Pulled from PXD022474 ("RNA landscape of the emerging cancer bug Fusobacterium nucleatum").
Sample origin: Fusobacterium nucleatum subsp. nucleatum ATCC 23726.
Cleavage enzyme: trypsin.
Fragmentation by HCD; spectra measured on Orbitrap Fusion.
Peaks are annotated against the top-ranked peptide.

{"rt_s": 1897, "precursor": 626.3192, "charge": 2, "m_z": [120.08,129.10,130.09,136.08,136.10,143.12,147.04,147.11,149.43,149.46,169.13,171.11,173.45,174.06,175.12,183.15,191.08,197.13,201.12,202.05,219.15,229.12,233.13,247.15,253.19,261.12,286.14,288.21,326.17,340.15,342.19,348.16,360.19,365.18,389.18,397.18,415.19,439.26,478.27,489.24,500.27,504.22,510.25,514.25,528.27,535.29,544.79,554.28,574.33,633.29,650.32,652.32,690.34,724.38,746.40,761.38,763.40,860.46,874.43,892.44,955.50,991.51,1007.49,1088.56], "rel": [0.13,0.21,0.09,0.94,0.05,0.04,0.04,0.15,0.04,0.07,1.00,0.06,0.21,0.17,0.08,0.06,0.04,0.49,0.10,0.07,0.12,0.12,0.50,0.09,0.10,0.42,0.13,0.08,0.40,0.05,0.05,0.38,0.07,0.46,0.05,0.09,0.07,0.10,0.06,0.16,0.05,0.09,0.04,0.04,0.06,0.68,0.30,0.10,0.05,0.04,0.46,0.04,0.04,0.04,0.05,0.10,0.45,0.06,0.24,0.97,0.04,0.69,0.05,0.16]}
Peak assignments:
147.11 → y1 +K
365.18 → y2 +W[Dioxidation]
478.27 → y3 +L
535.29 → y4 +G
650.32 → y5 +D
763.40 → y6 +I
892.44 → y7 +E
991.51 → y8 +V
1088.56 → y9 +P
544.79 → y9++
261.12 → b2 +YP
360.19 → b3 +V
489.24 → b4 +E
129.10 → y1-H2O
130.09 → y1-NH3
348.16 → y2-NH3
633.29 → y5-NH3
874.43 → y7-H2O
342.19 → b3-H2O
233.13 → a2
143.12 → internal GL-CO
169.13 → internal PV-CO
171.11 → internal GL
197.13 → internal PV
201.12 → internal VE-CO
229.12 → internal VE
286.14 → internal IDG
326.17 → internal PVE
389.18 → internal GLW[Dioxidation]
415.19 → internal EIDG
439.26 → internal PVEI
554.28 → internal PVEID
136.08 → Imm-Y
Assignment: YPVEIDGLW[Dioxidation]K
P(correct): 0.90
Modified residues: dioxidation on W9
Cleavages seen: 9 of 9
Protein match: MORN repeat protein (HMPREF0397_0213, D5RAH8)
Location: 162-171
Taxon: Fusobacterium nucleatum